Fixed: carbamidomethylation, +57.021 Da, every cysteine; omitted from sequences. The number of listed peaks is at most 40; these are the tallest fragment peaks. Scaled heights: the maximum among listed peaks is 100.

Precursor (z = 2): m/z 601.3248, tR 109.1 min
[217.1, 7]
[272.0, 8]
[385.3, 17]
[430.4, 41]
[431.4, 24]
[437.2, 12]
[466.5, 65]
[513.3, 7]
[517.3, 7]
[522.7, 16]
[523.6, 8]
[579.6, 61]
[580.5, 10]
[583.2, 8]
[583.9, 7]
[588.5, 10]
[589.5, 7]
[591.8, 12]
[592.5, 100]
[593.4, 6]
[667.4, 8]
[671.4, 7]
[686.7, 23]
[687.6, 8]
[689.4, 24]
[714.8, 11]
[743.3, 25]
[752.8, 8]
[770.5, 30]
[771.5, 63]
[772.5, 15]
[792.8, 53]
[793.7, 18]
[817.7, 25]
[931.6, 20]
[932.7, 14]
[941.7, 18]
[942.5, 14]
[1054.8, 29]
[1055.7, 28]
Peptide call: (+43.01)-DLLQTAQELK
Chance of being right: 0.75
Alternative assignments: something unlisted - 0.25
Peak labels:
parent-H2O(2+) 592.5
b9 1055.7
y7 817.7
y6 689.4
b3 385.3
y9(2+) 522.7
b8 942.5
y5 588.5
b6-H2O 667.4
b4 513.3
y4 517.3
y6-H2O 671.4

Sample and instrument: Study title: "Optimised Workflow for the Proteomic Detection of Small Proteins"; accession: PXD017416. The sample derives from Bacillus subtilis subsp. subtilis str. 168. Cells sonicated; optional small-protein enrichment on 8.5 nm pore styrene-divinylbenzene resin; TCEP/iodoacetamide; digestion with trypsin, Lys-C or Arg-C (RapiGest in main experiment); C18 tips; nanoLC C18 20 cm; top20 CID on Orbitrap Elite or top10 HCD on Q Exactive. Experimental condition: strain: 168 trp+; material: cells; extract: Lys-C digest; method: LTQ Orbitrap Elite, CID. Digestion was done with trypsin. Precursors were fragmented using CID. Fragments were measured at unit resolution, so match them within 0.5 m/z.